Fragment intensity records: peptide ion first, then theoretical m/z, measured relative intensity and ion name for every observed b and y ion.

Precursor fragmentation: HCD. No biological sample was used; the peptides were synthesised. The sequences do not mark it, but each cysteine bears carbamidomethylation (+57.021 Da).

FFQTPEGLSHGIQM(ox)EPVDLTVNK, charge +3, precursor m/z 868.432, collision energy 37
147.113 (rel. int. 25) y1
261.156 (rel. int. 100) y2
295.144 (rel. int. 56) b2
360.224 (rel. int. 32) y3
423.203 (rel. int. 33) b3
443.256 (rel. int. 8) y8²⁺
461.272 (rel. int. 39) y4
524.250 (rel. int. 10) b4
574.356 (rel. int. 39) y5
621.303 (rel. int. 22) b5
689.383 (rel. int. 23) y6
721.857 (rel. int. 10) b13²⁺
795.375 (rel. int. 4) b14²⁺
798.906 (rel. int. 6) y14²⁺
842.422 (rel. int. 4) y15²⁺
885.504 (rel. int. 45) y8
1014.547 (rel. int. 9) y9
1040.523 (rel. int. 11) y19²⁺
1161.582 (rel. int. 7) y10
1442.706 (rel. int. 7) b13

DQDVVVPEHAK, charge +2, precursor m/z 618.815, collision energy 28
147.113 (rel. int. 1) y1
218.150 (rel. int. 3) y2
244.093 (rel. int. 39) b2
355.209 (rel. int. 10) y3
359.120 (rel. int. 78) b3
458.188 (rel. int. 40) b4
484.251 (rel. int. 2) y4
497.272 (rel. int. 1) y9²⁺
557.257 (rel. int. 24) b5
561.301 (rel. int. 1) y10²⁺
581.304 (rel. int. 100) y5
656.325 (rel. int. 8) b6
680.373 (rel. int. 59) y6
779.441 (rel. int. 89) y7
878.509 (rel. int. 22) y8
993.536 (rel. int. 44) y9
1019.479 (rel. int. 1) b9

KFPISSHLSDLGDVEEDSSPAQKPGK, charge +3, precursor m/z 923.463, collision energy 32
147.113 (rel. int. 9) y1
204.134 (rel. int. 12) y2
276.171 (rel. int. 35) b2
301.187 (rel. int. 100) y3
363.219 (rel. int. 23) y7²⁺
406.735 (rel. int. 4) y8²⁺
429.282 (rel. int. 37) y4
486.307 (rel. int. 5) b4
507.764 (rel. int. 5) y10²⁺
556.790 (rel. int. 26) b10²⁺
572.286 (rel. int. 4) y11²⁺
613.332 (rel. int. 8) b11²⁺
628.378 (rel. int. 5) y6
636.807 (rel. int. 4) y12²⁺
641.843 (rel. int. 5) b12²⁺
686.341 (rel. int. 6) y13²⁺
699.357 (rel. int. 58) b13²⁺
725.430 (rel. int. 93) y7
743.855 (rel. int. 5) y14²⁺
748.891 (rel. int. 19) b14²⁺
797.430 (rel. int. 8) b7
812.462 (rel. int. 24) y8
813.412 (rel. int. 19) b15²⁺
877.933 (rel. int. 9) b16²⁺
899.495 (rel. int. 36) y9
910.515 (rel. int. 15) b8
929.937 (rel. int. 4) y18²⁺
935.447 (rel. int. 11) b17²⁺
978.963 (rel. int. 7) b18²⁺
986.479 (rel. int. 5) y19²⁺
1014.521 (rel. int. 38) y10
1022.479 (rel. int. 8) b19²⁺
1055.008 (rel. int. 7) y20²⁺
1098.524 (rel. int. 11) y21²⁺
1112.573 (rel. int. 11) b10
1142.040 (rel. int. 12) y22²⁺
1143.564 (rel. int. 38) y11
1170.553 (rel. int. 7) b22²⁺
1225.658 (rel. int. 11) b11
1234.601 (rel. int. 5) b23²⁺
1247.109 (rel. int. 40) y24²⁺
1272.607 (rel. int. 31) y12
1320.643 (rel. int. 7) y25²⁺
1371.675 (rel. int. 8) y13
1397.706 (rel. int. 17) b13
1486.702 (rel. int. 5) y14
1496.774 (rel. int. 7) b14
1543.724 (rel. int. 12) y15

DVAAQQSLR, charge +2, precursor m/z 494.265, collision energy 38
175.119 (rel. int. 18) y1
215.103 (rel. int. 51) b2
286.140 (rel. int. 19) b3
288.203 (rel. int. 6) y2
316.180 (rel. int. 1) y5²⁺
351.698 (rel. int. 1) y6²⁺
357.177 (rel. int. 2) b4
375.235 (rel. int. 14) y3
503.294 (rel. int. 29) y4
631.352 (rel. int. 38) y5
702.389 (rel. int. 54) y6
773.426 (rel. int. 100) y7

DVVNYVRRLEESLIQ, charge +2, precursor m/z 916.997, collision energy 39
147.076 (rel. int. 87) y1
215.103 (rel. int. 100) b2
260.160 (rel. int. 38) y2
314.171 (rel. int. 29) b3
428.214 (rel. int. 17) b4
501.778 (rel. int. 15) b8²⁺
558.320 (rel. int. 7) b9²⁺
591.277 (rel. int. 16) b5
621.862 (rel. int. 3) y10²⁺
622.841 (rel. int. 30) b10²⁺
687.362 (rel. int. 39) b11²⁺
690.346 (rel. int. 3) b6
703.394 (rel. int. 6) y11²⁺
730.878 (rel. int. 49) b12²⁺
760.415 (rel. int. 4) y12²⁺
787.420 (rel. int. 42) b13²⁺
809.949 (rel. int. 7) y13²⁺
843.962 (rel. int. 23) b14²⁺
846.447 (rel. int. 8) b7
859.483 (rel. int. 68) y14²⁺
987.547 (rel. int. 10) y8
1244.675 (rel. int. 3) b10
1405.780 (rel. int. 3) y11

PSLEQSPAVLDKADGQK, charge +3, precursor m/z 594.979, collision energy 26
147.113 (rel. int. 23) y1
185.092 (rel. int. 40) b2
298.176 (rel. int. 12) b3
323.680 (rel. int. 14) y6²⁺
332.193 (rel. int. 31) y3
381.193 (rel. int. 3) y7²⁺
427.219 (rel. int. 20) b4
437.735 (rel. int. 18) y8²⁺
447.220 (rel. int. 18) y4
487.269 (rel. int. 10) y9²⁺
518.257 (rel. int. 18) y5
555.277 (rel. int. 11) b5
571.314 (rel. int. 38) y11²⁺
614.830 (rel. int. 44) y12²⁺
642.309 (rel. int. 17) b6
646.352 (rel. int. 12) y6
668.859 (rel. int. 7) b13²⁺
678.859 (rel. int. 43) y13²⁺
726.372 (rel. int. 31) b14²⁺
743.381 (rel. int. 59) y14²⁺
754.883 (rel. int. 4) b15²⁺
761.379 (rel. int. 34) y7
799.923 (rel. int. 82) y15²⁺
810.399 (rel. int. 36) b8
818.912 (rel. int. 5) b16²⁺
843.439 (rel. int. 100) y16²⁺
874.463 (rel. int. 31) y8
909.468 (rel. int. 22) b9
973.531 (rel. int. 8) y9
1022.552 (rel. int. 4) b10
1044.568 (rel. int. 5) y10
1137.579 (rel. int. 8) b11
1141.621 (rel. int. 14) y11
1228.653 (rel. int. 8) y12

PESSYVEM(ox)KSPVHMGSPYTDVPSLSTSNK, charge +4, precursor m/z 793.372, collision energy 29
147.113 (rel. int. 4) y1
227.103 (rel. int. 8) b2
261.156 (rel. int. 2) y2
314.135 (rel. int. 3) b3
348.188 (rel. int. 2) y3
401.167 (rel. int. 1) b4
417.222 (rel. int. 58) y8²⁺
449.235 (rel. int. 3) y4
466.756 (rel. int. 3) y9²⁺
536.267 (rel. int. 10) y5
564.230 (rel. int. 4) b5
577.755 (rel. int. 2) b10²⁺
588.264 (rel. int. 4) b16³⁺
649.352 (rel. int. 7) y6
663.298 (rel. int. 5) b6
674.969 (rel. int. 4) b18³⁺
704.851 (rel. int. 3) y13²⁺
708.652 (rel. int. 3) b19³⁺
736.384 (rel. int. 14) y7
744.345 (rel. int. 4) b13²⁺
746.994 (rel. int. 31) b20³⁺
792.341 (rel. int. 3) b7
793.716 (rel. int. 17) y22³⁺
833.436 (rel. int. 100) y8
838.376 (rel. int. 3) b15²⁺
881.892 (rel. int. 8) b16²⁺
932.505 (rel. int. 4) y9
1011.950 (rel. int. 5) b18²⁺
1047.532 (rel. int. 5) y10
1062.474 (rel. int. 3) b19²⁺
1067.471 (rel. int. 3) b9
1119.988 (rel. int. 36) b20²⁺
1148.579 (rel. int. 3) y11
1169.522 (rel. int. 10) b21²⁺
1350.625 (rel. int. 2) b12

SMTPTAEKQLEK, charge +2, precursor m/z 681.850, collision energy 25
147.113 (rel. int. 6) y1
219.080 (rel. int. 27) b2
276.155 (rel. int. 4) y2
320.127 (rel. int. 23) b3
389.239 (rel. int. 2) y3
417.180 (rel. int. 1) b4
473.764 (rel. int. 3) y8²⁺
517.298 (rel. int. 3) y4
518.228 (rel. int. 1) b5
522.290 (rel. int. 100) y9²⁺
572.814 (rel. int. 60) y10²⁺
589.265 (rel. int. 1) b6
608.798 (rel. int. 1) b11²⁺
638.334 (rel. int. 3) y11²⁺
645.393 (rel. int. 5) y5
718.308 (rel. int. 2) b7
774.436 (rel. int. 5) y6
845.473 (rel. int. 5) y7
846.403 (rel. int. 1) b8
946.520 (rel. int. 5) y8
974.461 (rel. int. 2) b9
1043.573 (rel. int. 55) y9
1087.545 (rel. int. 4) b10
1144.621 (rel. int. 9) y10
1216.588 (rel. int. 5) b11

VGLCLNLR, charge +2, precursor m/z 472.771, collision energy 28
157.097 (rel. int. 14) b2
175.119 (rel. int. 6) y1
270.181 (rel. int. 10) b3
288.203 (rel. int. 5) y2
338.184 (rel. int. 20) y5²⁺
394.726 (rel. int. 30) y6²⁺
402.246 (rel. int. 19) y3
423.237 (rel. int. 8) y7²⁺
430.212 (rel. int. 6) b4
515.330 (rel. int. 46) y4
543.296 (rel. int. 1) b5
675.361 (rel. int. 100) y5
788.445 (rel. int. 22) y6
845.466 (rel. int. 80) y7

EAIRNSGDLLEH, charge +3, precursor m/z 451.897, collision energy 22
156.077 (rel. int. 50) y1
199.605 (rel. int. 4) y3²⁺
201.087 (rel. int. 5) b2
256.147 (rel. int. 30) y4²⁺
285.119 (rel. int. 37) y2
336.177 (rel. int. 1) b6²⁺
342.172 (rel. int. 2) y6²⁺
385.688 (rel. int. 8) y7²⁺
398.203 (rel. int. 100) y3
422.201 (rel. int. 1) b8²⁺
511.287 (rel. int. 66) y4
520.760 (rel. int. 55) y9²⁺
577.302 (rel. int. 44) y10²⁺
584.315 (rel. int. 1) b5
612.820 (rel. int. 11) y11²⁺
626.314 (rel. int. 64) y5
683.336 (rel. int. 51) y6
728.369 (rel. int. 1) b7
770.368 (rel. int. 5) y7
843.396 (rel. int. 5) b8
884.411 (rel. int. 3) y8
956.480 (rel. int. 1) b9

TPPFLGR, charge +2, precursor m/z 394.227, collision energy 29
175.119 (rel. int. 3) y1
199.108 (rel. int. 16) b2
232.140 (rel. int. 2) y2
295.176 (rel. int. 21) y5²⁺
296.160 (rel. int. 1) b3
343.703 (rel. int. 53) y6²⁺
345.224 (rel. int. 5) y3
492.293 (rel. int. 11) y4
589.346 (rel. int. 100) y5
686.398 (rel. int. 3) y6